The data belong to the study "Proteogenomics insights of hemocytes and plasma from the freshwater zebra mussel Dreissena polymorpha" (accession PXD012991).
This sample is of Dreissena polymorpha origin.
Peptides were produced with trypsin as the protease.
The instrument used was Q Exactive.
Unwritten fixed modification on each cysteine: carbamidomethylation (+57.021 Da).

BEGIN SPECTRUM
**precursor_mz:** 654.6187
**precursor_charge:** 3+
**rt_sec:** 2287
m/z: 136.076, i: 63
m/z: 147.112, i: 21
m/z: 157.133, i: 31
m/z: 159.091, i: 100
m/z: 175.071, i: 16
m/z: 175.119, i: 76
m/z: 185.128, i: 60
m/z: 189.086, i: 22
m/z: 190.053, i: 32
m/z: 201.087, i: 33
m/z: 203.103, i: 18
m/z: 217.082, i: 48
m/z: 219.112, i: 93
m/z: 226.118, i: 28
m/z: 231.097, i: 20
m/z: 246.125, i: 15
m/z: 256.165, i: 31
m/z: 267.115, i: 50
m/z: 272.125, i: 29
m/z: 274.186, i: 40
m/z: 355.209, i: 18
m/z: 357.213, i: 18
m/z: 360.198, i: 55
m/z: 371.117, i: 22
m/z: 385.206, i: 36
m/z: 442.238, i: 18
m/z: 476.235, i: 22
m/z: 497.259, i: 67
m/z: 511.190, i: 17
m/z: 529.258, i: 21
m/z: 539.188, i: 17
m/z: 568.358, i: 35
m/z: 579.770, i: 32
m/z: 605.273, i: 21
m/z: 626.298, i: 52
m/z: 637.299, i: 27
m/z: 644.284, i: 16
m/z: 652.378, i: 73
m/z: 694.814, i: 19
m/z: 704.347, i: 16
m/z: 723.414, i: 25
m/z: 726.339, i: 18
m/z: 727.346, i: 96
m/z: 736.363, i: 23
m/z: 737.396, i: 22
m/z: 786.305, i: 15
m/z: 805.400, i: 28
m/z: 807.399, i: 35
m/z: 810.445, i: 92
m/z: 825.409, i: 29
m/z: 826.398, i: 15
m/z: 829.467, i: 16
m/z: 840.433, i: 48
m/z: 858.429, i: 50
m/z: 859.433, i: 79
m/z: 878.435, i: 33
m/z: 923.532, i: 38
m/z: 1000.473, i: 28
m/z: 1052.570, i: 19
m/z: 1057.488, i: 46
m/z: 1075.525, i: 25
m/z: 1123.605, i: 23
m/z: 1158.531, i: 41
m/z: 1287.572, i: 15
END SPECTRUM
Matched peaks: 175.119 [y1]; 360.198 [y3]; 497.259 [y4]; 626.298 [y5]; 727.346 [y6]; 840.433 [y7]; 1000.473 [y8]; 1057.488 [y9]; 1158.531 [y10]; 579.770 [y10^2]; 1287.572 [y11]; 644.284 [y11^2]; 694.814 [y12^2]; 371.117 [b4-NH3]; 786.305 [b7-H2O]; 159.091 [imm. W]
Peptide: QGDSWTETGCLTEHGQR 0.99
Modifications: only the fixed ones; Calculated mass: 1960.8334 Da; Mass error: +0.5 ppm; Bond coverage: 11 of 16; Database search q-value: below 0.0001; Source protein: Actin-related protein 2/3 complex subunit (DPMN_024500, A0A9D4RBN6); Protein positions: 39-55; Organism: Dreissena polymorpha; Stretches of unproven order: Q1-W5, G15-Q16